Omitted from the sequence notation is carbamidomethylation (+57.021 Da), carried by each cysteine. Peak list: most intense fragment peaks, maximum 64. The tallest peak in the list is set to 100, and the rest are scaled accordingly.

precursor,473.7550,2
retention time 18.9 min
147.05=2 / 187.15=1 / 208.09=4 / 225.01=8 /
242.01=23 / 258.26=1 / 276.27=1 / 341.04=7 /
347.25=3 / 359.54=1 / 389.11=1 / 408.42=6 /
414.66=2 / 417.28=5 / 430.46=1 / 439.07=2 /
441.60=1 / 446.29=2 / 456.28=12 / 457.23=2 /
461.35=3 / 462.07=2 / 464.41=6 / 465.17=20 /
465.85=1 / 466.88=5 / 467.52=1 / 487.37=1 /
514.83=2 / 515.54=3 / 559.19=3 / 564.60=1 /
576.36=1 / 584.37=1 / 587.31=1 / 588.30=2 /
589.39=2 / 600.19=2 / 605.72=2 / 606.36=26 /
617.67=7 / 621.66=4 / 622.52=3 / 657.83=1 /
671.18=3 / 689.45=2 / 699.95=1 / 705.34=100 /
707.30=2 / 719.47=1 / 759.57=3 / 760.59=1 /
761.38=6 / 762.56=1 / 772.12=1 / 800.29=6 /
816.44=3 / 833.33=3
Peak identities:
705.34	y6
606.36	y5
242.01	b2
225.01	b2-NH3
341.04	b3
800.29	b7
417.28	y7^2
347.25	y3
833.33	y7
671.18	b6
816.44	y7-NH3
600.19	b5
446.29	y4
147.05	y1
Suggested sequence: LQVCVAEK (near certain)
Modifications: only the fixed ones
Formula: C40H71N11O13S
Species: Acetobacterium wieringae
Precursor neutral mass: 945.495 Da
Specificity: one end was not made by the enzyme

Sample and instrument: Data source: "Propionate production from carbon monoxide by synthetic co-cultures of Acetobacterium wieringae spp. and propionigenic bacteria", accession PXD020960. The study's record names Acetobacterium wieringae and Anaerotignum neopropionicum DSM 3847. Experimental condition: strain: Acetobacterium wieringae strain JM + Anaerotignum neopropionicum DSM 3847; material: cell pellet; treatment: carbon monoxide with 20 mM acetate; medium: basal medium with 1 mM formate, 0.1 g/L yeast extract, 20 mM acetate, CO/N2/CO2 (50:30:20) headspace; time: day 15; extract: SDS lysate, in-gel trypsin digest; fraction: gel slice 3. The peptides result from digestion with trypsin. For these measurements the instrument was LTQ Orbitrap and fragmentation was done by CID. Expect fragment mass errors of up to 0.5 m/z.